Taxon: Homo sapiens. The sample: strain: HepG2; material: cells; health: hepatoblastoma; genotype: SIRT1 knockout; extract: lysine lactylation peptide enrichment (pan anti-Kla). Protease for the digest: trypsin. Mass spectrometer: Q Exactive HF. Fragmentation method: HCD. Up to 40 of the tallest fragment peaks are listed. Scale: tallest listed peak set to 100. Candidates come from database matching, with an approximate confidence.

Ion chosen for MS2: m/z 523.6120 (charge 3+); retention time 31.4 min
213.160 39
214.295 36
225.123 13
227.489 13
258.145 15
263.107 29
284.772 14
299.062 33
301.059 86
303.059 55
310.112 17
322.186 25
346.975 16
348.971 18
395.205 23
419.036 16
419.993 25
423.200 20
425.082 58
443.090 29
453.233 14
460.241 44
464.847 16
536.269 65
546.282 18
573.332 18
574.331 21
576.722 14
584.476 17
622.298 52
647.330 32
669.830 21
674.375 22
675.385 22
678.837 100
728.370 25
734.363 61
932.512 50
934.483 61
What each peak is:
mz,ion
322.186,y2
546.282,y4
647.330,y5
734.363,y6
934.483,y7
536.269,y8++
622.298,y10++
678.837,y11++
728.370,y12++
213.160,b2
669.830,y11-H2O++
453.233,b8-NH3++
423.200,IGDH internal
Call: LVIGDHK(+72.02)STSHFR
Est. probability: 0.90
Modified residues: lactylation on K7; Molecular formula: C69H109N21O21; Calculated mass: 1567.8107 Da; Precursor error: +2.2 ppm; Intensity explained: 42%; Backbone bonds with an ion: 9 of 12; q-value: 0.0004; Neutral mass: 1567.814 Da; Order not fixed by the main ion series: G4-D5, S10-H11, F12-R13